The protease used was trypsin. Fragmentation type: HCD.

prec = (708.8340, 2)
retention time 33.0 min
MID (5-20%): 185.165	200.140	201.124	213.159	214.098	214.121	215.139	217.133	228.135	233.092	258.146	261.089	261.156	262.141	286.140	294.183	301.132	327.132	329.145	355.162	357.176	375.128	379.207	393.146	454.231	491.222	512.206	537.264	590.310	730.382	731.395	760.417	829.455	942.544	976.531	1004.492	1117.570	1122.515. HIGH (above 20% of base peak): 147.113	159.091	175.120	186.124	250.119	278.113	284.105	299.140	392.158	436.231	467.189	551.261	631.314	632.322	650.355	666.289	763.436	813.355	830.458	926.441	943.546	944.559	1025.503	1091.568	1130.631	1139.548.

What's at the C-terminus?
Arginine, symbol R.

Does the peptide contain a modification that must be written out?
No, nothing to report.

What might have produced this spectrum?
* NYNVLFDDNFR [99%]

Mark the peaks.
- y7, 926.44
- a2, 250.12
- y6, 813.36
- b2, 278.11
- y9, 1139.55
- b3, 392.16
- y3, 436.23
- y8, 1025.50
- y4, 551.26
- y5, 666.29
- y1, 175.12
- b4, 491.22
- y9-NH3, 1122.52
- b3-NH3, 375.13
- b2-NH3, 261.09
Probable second peptide in the scan: DGISVIVVGGDINR/2 at m/z 707.39, with b3 286.14, y6 631.31, y7 730.38, y8 829.46, y9 942.54